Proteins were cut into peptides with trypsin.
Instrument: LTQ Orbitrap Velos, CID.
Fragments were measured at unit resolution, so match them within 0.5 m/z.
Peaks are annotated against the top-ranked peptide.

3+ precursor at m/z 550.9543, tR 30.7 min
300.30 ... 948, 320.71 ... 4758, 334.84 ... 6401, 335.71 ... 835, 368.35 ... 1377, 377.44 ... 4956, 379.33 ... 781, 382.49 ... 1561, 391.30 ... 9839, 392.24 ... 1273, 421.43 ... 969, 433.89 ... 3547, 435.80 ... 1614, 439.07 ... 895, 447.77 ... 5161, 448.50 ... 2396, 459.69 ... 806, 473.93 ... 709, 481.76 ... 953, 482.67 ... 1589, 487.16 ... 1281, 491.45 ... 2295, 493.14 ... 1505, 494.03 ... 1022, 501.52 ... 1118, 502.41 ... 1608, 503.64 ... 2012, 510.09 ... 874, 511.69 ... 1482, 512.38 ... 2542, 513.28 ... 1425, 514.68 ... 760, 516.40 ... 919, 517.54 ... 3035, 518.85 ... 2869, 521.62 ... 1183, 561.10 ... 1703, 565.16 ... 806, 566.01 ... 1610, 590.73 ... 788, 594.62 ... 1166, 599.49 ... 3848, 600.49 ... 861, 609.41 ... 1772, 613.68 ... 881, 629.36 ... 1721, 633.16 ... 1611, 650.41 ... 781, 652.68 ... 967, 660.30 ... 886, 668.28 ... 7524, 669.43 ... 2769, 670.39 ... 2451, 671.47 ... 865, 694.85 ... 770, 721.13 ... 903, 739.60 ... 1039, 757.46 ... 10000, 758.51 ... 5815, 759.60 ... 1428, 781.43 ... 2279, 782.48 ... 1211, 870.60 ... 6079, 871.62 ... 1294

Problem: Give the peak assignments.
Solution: 512.38 y4; 599.49 y5 +S; 670.39 y6 +A; 757.46 y7 +S; 379.33 y7²⁺; 870.60 y8 +I; 435.80 y8²⁺; 561.10 y10²⁺ +HL; 668.28 b5; 334.84 b5²⁺; 781.43 b6 +L; 391.30 b6²⁺; 447.77 b7²⁺ +I; 491.45 b8²⁺ +S; 650.41 b5-H2O; 600.49 y5+i; 669.43 b5+i; 671.47 y6+i; 758.51 y7+i; 782.48 b6+i; 871.62 y8+i

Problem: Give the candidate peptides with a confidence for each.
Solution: {"MRQDHLISASHLSR": "almost certain"}

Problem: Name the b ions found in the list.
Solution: b5, b6, b7 and b8.

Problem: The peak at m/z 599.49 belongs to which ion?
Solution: The peak at m/z 599.49 is y5: the last 5 residues (SHLSR), charge 1+.